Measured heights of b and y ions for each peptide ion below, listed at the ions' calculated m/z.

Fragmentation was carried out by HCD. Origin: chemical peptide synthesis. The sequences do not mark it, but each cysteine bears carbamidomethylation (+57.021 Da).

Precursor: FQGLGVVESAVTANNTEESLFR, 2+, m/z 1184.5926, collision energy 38
[
333.1557 1.00 b3
1281.6069 0.85 y11
276.1343 0.84 b2
522.3035 0.64 y4
175.1190 0.59 y1
1380.6754 0.52 y12
1538.7445 0.49 y14
1667.7871 0.44 y15
651.3461 0.40 y5
1180.5593 0.40 y10
1766.8556 0.39 y16
1109.5222 0.33 y9
1451.7125 0.30 y13
322.1874 0.19 y2
881.4363 0.19 y7
995.4792 0.19 y8
435.2714 0.14 y3
780.3887 0.13 y6
1922.9454 0.10 y18
1865.9240 0.04 y17
]

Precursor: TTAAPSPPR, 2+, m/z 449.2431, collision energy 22
[
553.3093 1.00 y5
695.3835 0.39 y7
345.1768 0.30 b4
274.1397 0.19 b3
203.1026 0.18 b2
624.3464 0.17 y6
277.1583 0.14 y5++
312.6768 0.03 y6++
369.2245 0.03 y3
348.1954 0.02 y7++
398.7192 0.02 y8++
456.2565 0.02 y4
]

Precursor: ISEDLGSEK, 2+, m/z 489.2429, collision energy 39
[
420.2089 1.00 y4
864.3945 0.96 y8
533.2930 0.87 y5
363.1874 0.54 y3
648.3199 0.43 y6
201.1234 0.37 b2
147.1128 0.35 y1
276.1554 0.29 y2
777.3625 0.29 y7
445.1929 0.07 b4
]

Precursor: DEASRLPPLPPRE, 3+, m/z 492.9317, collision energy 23
[
498.2671 1.00 y4
433.7220 0.62 b8++
616.8591 0.62 y11++
385.1956 0.49 b7++
403.2320 0.30 y7++
672.3311 0.30 b6
708.4039 0.28 y6
249.6372 0.19 y4++
490.2640 0.19 b9++
245.0768 0.18 b2
581.3406 0.14 y10++
336.6692 0.12 b6++
611.3511 0.08 y5
979.5208 0.08 b9
401.2143 0.07 y3
148.0604 0.06 y1
559.2471 0.06 b5
805.4567 0.03 y7
280.1272 0.02 b5++
316.1139 0.02 b3
354.7056 0.02 y6++
769.3839 0.02 b7
538.7904 0.01 b10++
]

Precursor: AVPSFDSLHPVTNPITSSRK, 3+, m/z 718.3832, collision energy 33
[
1199.6743 1.00 y11
992.0184 0.78 y18++
578.3256 0.68 y5
788.4625 0.57 y7
943.4919 0.55 y17++
1003.5531 0.42 y9
899.9760 0.35 y16++
600.3408 0.29 y11++
171.1128 0.22 b2
668.8702 0.21 y12++
768.9283 0.18 y14++
394.7349 0.17 y7++
902.5054 0.17 y8
477.2780 0.14 y4
826.4418 0.14 y15++
691.4097 0.12 y6
1336.7332 0.12 y12
502.2802 0.08 y9++
1102.6215 0.08 y10
147.1128 0.03 y1
451.7563 0.03 y8++
390.2459 0.02 y3
551.8144 0.02 y10++
]

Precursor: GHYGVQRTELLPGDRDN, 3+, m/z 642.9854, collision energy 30
[
866.9343 1.00 y15++
643.3284 0.95 y11++
195.0876 0.78 b2
785.4026 0.55 y14++
673.2900 0.43 y6
571.2911 0.23 b10++
358.1510 0.19 b3
627.8331 0.18 b11++
337.1486 0.17 y6++
514.7490 0.13 b9++
404.1888 0.06 y3
707.3577 0.06 y12++
756.8919 0.05 y13++
576.2372 0.04 y5
899.4581 0.04 y8
1254.6589 0.03 b11
133.0608 0.02 y1
415.1725 0.02 b4
514.2408 0.02 b5
1028.5007 0.02 y9
1141.5748 0.02 b10
399.7039 0.01 b7++
1129.5483 0.01 y10
]

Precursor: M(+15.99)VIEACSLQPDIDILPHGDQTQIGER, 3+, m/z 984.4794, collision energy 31
[
1237.5920 1.00 y11
360.1952 0.50 b3
247.1111 0.45 b2
952.4791 0.32 y17++
619.2996 0.20 y11++
1350.6760 0.19 y12
1003.4803 0.18 y9
489.2378 0.15 b4
831.4319 0.15 y7
1239.5856 0.12 b22++
1903.9508 0.11 y17
560.2748 0.09 b5
570.7733 0.08 y10++
1140.5392 0.08 y10
175.1190 0.07 y1
1463.7601 0.06 y13
846.4392 0.05 y15++
946.4589 0.04 y8
1116.5664 0.04 y20++
1196.5817 0.04 y21++
1578.7871 0.04 y14
474.2671 0.03 y4
602.3256 0.03 y5
675.8417 0.03 y12++
703.3734 0.03 y6
732.3837 0.03 y13++
1016.5084 0.03 y18++
1048.4802 0.03 b9
1232.1002 0.03 y22++
1296.6216 0.03 y23++
1691.8711 0.02 y15
720.3055 0.01 b6
1073.0504 0.01 y19++
]

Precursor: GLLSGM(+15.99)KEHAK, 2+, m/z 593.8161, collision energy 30
[
508.7633 1.00 y9++
903.4353 0.96 y8
452.2213 0.61 y8++
171.1128 0.45 b2
147.1128 0.37 y1
816.4033 0.35 y7
218.1499 0.33 y2
1016.5193 0.29 y9
284.1969 0.28 b3
485.2448 0.27 b9++
355.2088 0.20 y3
484.2514 0.16 y4
520.7633 0.13 b10++
565.3054 0.11 y10++
969.4822 0.11 b9
1040.5193 0.11 b10
612.3464 0.10 y5
832.4233 0.10 b8
371.2289 0.09 b4
408.7053 0.07 y7++
]